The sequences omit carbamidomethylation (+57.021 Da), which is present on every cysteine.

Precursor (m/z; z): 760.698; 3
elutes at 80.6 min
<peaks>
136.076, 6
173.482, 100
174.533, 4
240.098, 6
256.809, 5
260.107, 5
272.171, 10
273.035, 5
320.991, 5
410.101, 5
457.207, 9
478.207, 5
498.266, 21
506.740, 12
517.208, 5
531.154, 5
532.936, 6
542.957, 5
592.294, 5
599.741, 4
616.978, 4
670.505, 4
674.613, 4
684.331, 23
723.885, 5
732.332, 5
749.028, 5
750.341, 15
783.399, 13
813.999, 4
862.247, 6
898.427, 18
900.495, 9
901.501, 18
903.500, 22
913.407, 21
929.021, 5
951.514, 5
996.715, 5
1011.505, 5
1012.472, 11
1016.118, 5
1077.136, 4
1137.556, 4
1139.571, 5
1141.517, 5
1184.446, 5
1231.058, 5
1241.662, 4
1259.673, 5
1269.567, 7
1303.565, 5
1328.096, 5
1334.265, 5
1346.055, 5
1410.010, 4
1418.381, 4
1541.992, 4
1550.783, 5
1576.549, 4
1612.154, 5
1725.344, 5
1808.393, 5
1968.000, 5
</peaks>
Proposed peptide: HPEADSLYVEQIDVGEPEPR
ID confidence: 99%
Modifications: none
Elemental formula: C99H150N26O36
Explained intensity: 34%
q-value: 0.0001
From protein: tRNA-binding domain-containing protein (CHLRE_01g046652v5, A0A2K3E7P6)
Precursor neutral mass: 2279.072 Da
Order not shown by the fragments: H1-L7, G15-E16, P17-E18, P19-R20
Identified fragments:
* 136.076 = imm. Y
* 272.171 = y2
* 457.207 = b8^2
* 498.266 = y4
* 506.740 = b9^2
* 684.331 = y6
* 732.332 = b7-H2O
* 750.341 = b7
* 783.399 = y7
* 898.427 = y8
* 913.407 = b8
* 1011.505 = y9
* 1012.472 = b9
* 1139.571 = y10
* 1141.517 = b10
* 1269.567 = b11

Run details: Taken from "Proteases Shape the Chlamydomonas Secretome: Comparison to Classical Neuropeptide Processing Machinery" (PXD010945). The sample was taken from Chlamydomonas reinhardtii. Soluble mating secretome separated by SDS-PAGE, gel slices in-gel digested with trypsin; nanoUPLC C18 reversed-phase, 3-35% acetonitrile gradient, Orbitrap Fusion DDA; Mascot search. Recorded for this sample: material: soluble secretome of mating gametes; extract: SDS-PAGE gel slice, tryptic digest. Protease for the digest: trypsin. The peptide ions were fragmented by HCD; the mass spectrometer was Orbitrap Fusion.